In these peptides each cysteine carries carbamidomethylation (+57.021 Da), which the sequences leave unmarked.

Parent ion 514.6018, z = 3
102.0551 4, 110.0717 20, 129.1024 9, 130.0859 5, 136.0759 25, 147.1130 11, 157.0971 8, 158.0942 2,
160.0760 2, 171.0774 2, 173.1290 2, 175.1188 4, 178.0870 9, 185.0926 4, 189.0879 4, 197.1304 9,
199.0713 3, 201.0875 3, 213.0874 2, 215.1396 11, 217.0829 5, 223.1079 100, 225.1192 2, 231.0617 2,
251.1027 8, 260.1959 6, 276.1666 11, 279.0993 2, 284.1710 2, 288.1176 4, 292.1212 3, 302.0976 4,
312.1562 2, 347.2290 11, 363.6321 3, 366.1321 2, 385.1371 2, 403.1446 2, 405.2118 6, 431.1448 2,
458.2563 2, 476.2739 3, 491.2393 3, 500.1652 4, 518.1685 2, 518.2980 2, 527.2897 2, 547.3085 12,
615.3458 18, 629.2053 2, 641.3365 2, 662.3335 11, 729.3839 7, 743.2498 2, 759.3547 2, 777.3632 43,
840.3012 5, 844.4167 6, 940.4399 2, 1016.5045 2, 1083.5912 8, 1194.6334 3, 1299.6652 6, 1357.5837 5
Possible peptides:
* ELSEALTRN[+0.9840]GVSHK: very weak, 30%
* ELSEALTR[+0.9840]NGVSHK: very weak, 5%
* something else: moderate, 65%
The peaks do not settle the modification site.
Precursor neutral mass: 1540.784 Da
Peak annotations under the best match:
| m/z | ion |
|---|---|
| 110.0717 | H immonium |
| 147.1130 | y1 |
| 215.1396 | a2 |
| 129.1024 | y1-H2O |
| 1083.5912 | y10 |
| 1299.6652 | y12 |
| 130.0859 | y1-NH3 |
| 102.0551 | a1 |
| 1194.6334 | y11-H2O |
| 641.3365 | y12-H2O++ |
| 284.1710 | y2 |
| 312.1562 | b3-H2O |
| 527.2897 | y5 |

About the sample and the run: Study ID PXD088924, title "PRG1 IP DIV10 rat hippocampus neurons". Species: Rattus norvegicus. Sample conditions: material: primary hippocampal neurons, immunoprecipitate; time: 10 days in vitro. The proteins were cleaved with trypsin. What were the spectra measured on? Q Exactive HF-X. Note that fragments of known charge are reported as if singly charged.